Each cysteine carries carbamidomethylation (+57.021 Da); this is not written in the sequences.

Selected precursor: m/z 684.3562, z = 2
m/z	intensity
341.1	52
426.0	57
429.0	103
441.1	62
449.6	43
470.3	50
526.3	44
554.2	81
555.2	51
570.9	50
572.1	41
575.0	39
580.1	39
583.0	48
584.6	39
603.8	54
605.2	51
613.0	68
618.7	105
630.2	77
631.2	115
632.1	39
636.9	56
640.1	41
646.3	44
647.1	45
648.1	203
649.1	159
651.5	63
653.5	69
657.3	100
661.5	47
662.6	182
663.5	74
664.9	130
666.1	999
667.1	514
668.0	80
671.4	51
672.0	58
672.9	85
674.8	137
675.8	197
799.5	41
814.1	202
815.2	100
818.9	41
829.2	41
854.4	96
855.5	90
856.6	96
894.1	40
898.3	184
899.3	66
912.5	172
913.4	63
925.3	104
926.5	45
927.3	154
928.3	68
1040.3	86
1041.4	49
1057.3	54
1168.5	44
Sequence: MPVIIGYNFEGK, 0.90
Formula: C64H98N14O17S | Calculated monoisotopic mass: 1366.6955 Da | Matched intensity: 15% | Cleavages seen: 4 of 11 | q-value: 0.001 | Source protein: DUF3598 domain-containing protein (KP509_28G025800, A0A8T2RCP2) | Species: Ceratopteris richardii | Observed mass: 1366.698 Da | Order not fixed by the main ion series: P2-V3, G6-K12
Ion assignments: b4 (441.1); a5 (526.3); b5 (554.2); y11++ (618.7); y7 (814.1); y7 isotope (815.2); y8 (927.3); y8 isotope (928.3); y9 (1040.3); y9 isotope (1041.4)

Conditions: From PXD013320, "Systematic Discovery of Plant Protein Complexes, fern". The analysed material came from Ceratopteris richardii. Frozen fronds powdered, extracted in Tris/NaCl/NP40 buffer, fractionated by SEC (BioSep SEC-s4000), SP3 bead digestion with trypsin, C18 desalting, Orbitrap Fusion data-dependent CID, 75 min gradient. Sample details: run type: fraction series; material: frond extract; extract: native extract, size exclusion chromatography. The peptides result from digestion with trypsin. Instrument used: Orbitrap Fusion. Low-resolution MS/MS; allow 0.5 m/z on fragment masses.